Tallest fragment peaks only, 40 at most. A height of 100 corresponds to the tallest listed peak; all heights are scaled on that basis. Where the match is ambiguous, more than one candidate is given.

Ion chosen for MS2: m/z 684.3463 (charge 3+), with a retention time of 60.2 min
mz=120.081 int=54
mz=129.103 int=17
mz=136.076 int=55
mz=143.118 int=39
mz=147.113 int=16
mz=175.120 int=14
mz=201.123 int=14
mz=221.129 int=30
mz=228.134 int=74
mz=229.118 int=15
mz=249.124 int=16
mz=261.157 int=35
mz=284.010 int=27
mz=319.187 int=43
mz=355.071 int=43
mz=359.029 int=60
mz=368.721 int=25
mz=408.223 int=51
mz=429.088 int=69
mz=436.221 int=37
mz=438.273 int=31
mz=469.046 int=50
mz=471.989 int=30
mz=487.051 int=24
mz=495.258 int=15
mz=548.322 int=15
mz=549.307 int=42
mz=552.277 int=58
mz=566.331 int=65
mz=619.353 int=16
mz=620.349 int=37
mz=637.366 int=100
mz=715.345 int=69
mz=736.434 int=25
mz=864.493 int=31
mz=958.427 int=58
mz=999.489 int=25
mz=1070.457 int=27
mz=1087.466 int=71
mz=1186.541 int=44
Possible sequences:
#1 QAGPVIAVQVENEYGSFNK with an M+1 precursor (90%)
Modified residues: none
Matched intensity: 66%
Bond coverage: 12 of 18
Fragment annotation:
- 147.11: y1
- 261.16: y2
- 408.22: y3
- 495.26: y4
- 552.28: y5
- 715.35: y6
- 958.43: y8
- 1087.47: y9
- 1186.54: y10
- 566.33: b6
- 637.37: b7
- 736.43: b8
- 864.49: b9
- 129.10: y1-H2O
- 1070.46: y9-NH3
- 436.22: b5-NH3
- 548.32: b6-H2O
- 549.31: b6-NH3
- 619.35: b7-H2O
- 620.35: b7-NH3
- 201.12: int VE-CO
- 228.13: int VQ
- 229.12: int VE
- 120.08: imm. F
- 136.08: imm. Y

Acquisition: Organism: Homo sapiens. Cleaved with trypsin. Note that fragmentation was by HCD.